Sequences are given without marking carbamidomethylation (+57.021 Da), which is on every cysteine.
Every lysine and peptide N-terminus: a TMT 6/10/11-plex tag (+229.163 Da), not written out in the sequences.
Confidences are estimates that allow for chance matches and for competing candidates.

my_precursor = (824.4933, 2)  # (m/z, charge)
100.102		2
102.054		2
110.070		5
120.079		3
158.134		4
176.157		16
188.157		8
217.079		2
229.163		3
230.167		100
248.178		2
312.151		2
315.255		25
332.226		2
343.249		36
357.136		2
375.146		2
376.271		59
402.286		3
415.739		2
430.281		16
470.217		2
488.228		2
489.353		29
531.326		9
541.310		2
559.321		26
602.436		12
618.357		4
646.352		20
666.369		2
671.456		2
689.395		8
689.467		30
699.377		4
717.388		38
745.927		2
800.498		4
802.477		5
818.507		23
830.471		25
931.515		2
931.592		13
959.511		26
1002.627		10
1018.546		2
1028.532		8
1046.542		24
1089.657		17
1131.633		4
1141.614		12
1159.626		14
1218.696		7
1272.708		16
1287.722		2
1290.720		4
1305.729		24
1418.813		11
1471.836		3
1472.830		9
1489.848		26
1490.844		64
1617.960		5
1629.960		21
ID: LSESAIESLLK, probability 99%
Formula: C68[13C]8H132N14[15N]2O23
Calculated monoisotopic mass: 1646.9860 Da
Mass error: -8.5 ppm
Share of listed intensity explained: 77%
Organism: Nematostella vectensis
What each peak is:
mz,ion
376.271,y1
489.353,y2
602.436,y3
689.467,y4
818.507,y5
931.592,y6
1002.627,y7
1089.657,y8
1218.696,y9
1305.729,y10
343.249,b1
430.281,b2
559.321,b3
646.352,b4
717.388,b5
830.471,b6
959.511,b7
1046.542,b8
1159.626,b9
1272.708,b10
671.456,y4-H2O
800.498,y5-H2O
1287.722,y10-H2O
541.310,b3-H2O
699.377,b5-H2O
1028.532,b8-H2O
1141.614,b9-H2O
315.255,a1
402.286,a2
531.326,a3
618.357,a4
689.395,a5
802.477,a6
931.515,a7
1018.546,a8
1131.633,a9
217.079,int SE
375.146,int SESA
102.054,imm(E)
230.167,intact tag

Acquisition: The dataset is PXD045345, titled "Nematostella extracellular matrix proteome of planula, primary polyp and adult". Sample: Nematostella vectensis. Sample conditions: material: decellularized mesoglea (extracellular matrix). Digest: trypsin. The instrument in this experiment was Q Exactive.